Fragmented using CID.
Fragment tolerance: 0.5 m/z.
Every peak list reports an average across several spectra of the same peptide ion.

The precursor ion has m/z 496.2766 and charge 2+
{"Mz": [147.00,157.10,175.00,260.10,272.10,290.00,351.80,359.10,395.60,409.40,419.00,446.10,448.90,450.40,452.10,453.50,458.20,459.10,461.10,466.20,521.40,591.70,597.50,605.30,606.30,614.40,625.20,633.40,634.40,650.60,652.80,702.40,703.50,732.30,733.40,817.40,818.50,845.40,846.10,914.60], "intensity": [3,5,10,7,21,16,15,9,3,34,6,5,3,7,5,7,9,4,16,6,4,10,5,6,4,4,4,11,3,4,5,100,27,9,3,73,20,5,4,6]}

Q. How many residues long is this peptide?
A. 9 amino acid residues.

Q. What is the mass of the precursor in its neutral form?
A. First m/z − 1.00728, then × 2: 990.539 Da.

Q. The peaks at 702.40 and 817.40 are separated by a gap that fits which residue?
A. With a residue mass of 115.03, aspartate (D) matches the gap of 115.00.

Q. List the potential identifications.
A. SSDPFVVLK
Estimated confidence: confident, 99%
Lower-ranked matches: n/a

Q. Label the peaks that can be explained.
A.
157.10: b2-H2O
175.00: b2
260.10: y2
272.10: b3-H2O
290.00: b3
351.80: y6++
359.10: y3
409.40: y7++
458.20: y4
459.10: y4 iso1
605.30: y5
633.40: b6
634.40: b6 iso1
702.40: y6
703.50: y6 iso1
732.30: b7
733.40: b7 iso1
817.40: y7
818.50: y7 iso1
845.40: b8

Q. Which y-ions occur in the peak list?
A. y2, y3, y4, y5, y6 and y7.

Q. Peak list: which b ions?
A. b2, b3, b6, b7 and b8.